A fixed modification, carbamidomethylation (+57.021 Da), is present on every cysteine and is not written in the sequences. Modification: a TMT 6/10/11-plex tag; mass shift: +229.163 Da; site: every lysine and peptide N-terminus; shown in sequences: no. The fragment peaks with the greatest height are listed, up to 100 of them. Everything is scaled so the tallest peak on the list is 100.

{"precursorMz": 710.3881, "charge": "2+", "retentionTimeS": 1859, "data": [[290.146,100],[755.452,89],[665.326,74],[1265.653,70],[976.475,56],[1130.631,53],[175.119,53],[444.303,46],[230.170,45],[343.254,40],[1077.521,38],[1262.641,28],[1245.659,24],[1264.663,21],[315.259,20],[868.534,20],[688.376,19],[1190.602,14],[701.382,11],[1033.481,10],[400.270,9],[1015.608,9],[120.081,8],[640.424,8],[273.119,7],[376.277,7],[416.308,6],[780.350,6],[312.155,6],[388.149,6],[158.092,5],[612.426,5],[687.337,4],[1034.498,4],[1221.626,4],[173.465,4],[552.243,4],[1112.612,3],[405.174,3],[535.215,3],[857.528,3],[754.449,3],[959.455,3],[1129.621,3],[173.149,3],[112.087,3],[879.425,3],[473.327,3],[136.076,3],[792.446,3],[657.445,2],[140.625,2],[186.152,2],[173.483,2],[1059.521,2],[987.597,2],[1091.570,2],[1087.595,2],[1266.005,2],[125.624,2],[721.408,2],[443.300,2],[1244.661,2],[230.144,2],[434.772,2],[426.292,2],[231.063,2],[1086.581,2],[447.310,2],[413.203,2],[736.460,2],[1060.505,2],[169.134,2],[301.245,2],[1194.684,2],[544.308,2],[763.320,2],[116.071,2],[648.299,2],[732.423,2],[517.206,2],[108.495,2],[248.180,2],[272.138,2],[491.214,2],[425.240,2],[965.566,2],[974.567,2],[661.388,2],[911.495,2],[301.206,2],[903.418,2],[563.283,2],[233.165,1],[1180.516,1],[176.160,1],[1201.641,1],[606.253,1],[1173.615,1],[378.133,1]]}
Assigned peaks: imm R-NH3 112.087, imm F 120.081, y1-NH3 158.092, y1 175.119, tag ion 230.170, internal DD 231.063, y2-H2O 272.138, y2-NH3 273.119, y2 290.146, internal PVD 312.155, a1 315.259, b1 343.254, internal FDD 378.133, y3-NH3 388.149, y3 405.174, internal TPVD 413.203, a2 416.308, internal PVDL 425.240, b2-H2O 426.292, b2 444.303, internal DLFD 491.214, y4-NH3 535.215, y4 552.243, a4 612.426, b4 640.424, y5-NH3 648.299, y5 665.326, internal PVDLFD 687.337, precursor-H2O++ 701.382, b5 755.452, y6-NH3 763.320, y6 780.350, b6 868.534, y7 879.425, y8-NH3 959.455, y8 976.475, b7 1015.608, y9-H2O 1059.521, y9-NH3 1060.505, y9 1077.521, b8-H2O 1112.612, b8 1130.631, b9 1245.659
Ranked matches:
1) LTPVDLFDDR 0.99
Mods: only the fixed ones
Elemental formula: C61[13C]4H103N14[15N]O20
Theoretical neutral mass: 1418.7608 Da
Precursor mass error: +0.6 ppm
Cleavages seen: 9 of 9
Protein match: Oxygen-evolving enhancer protein 3, chloroplastic (PSBQ, P12852)
Taxon: Chlamydomonas reinhardtii
Cleavage: one end was not made by the enzyme
Stretches of unproven order: none

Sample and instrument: The sample comes from Chlamydomonas reinhardtii. Sample details: material: extracellular vesicles from culture medium. Peptides were generated by digestion with trypsin. The mass spectrometer used was Orbitrap Fusion, with HCD as the fragmentation method.